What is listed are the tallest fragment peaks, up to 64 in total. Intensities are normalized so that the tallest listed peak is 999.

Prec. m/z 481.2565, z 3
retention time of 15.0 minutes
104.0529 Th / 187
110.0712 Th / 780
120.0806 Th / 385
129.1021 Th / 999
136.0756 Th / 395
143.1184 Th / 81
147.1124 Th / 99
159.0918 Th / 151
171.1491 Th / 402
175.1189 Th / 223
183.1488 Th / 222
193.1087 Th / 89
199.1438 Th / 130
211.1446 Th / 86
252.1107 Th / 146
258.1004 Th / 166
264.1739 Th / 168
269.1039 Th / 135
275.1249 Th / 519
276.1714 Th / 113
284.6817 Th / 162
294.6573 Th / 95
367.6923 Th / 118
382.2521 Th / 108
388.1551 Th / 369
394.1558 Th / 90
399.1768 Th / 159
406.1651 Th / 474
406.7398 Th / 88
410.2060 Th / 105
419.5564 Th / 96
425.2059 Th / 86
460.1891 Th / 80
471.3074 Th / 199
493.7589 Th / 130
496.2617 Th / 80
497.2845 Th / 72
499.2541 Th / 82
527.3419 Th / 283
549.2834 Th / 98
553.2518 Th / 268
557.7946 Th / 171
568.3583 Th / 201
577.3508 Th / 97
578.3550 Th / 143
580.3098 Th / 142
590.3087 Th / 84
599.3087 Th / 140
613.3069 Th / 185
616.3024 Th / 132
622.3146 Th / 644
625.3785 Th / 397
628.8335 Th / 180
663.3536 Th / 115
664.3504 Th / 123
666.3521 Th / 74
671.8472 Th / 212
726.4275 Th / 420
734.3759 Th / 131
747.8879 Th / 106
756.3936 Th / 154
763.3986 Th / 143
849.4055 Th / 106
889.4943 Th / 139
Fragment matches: 175.1189 (y(1)); 527.3419 (y(4)); 264.1739 (y(4)^2); 406.7398 (y(7)^2); 493.7589 (y(8)^2); 557.7946 (y(9)^2); 622.3146 (y(10)^2); 671.8472 (y(11)^2); 199.1438 (b(2)); 549.2834 (y(9)-17^2); 613.3069 (y(10)-18^2); 171.1491 (a(2)); 460.1891 (int C[+71.0371]GLD)
Possible sequences:
#1 VVEQC[+71.0371]GLDPVRR (highly likely, 90%)
Molecular formula: C60H104N20O19S | Calculated monoisotopic mass: 1440.7507 Da | Precursor error: -2.1 ppm | Residues the ladder does not order: G6-D8, P9-R11

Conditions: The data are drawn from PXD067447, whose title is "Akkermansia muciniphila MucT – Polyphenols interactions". Source organism: Akkermansia muciniphila ATCC BAA-835. The sample: strain: MucT (ATCC BAA-835); material: cells; medium: basal medium; treatment: vehicle control; time: 21 h. Cleaved with trypsin. Tandem mass spectra were obtained on Orbitrap Exploris 480 by means of HCD fragmentation.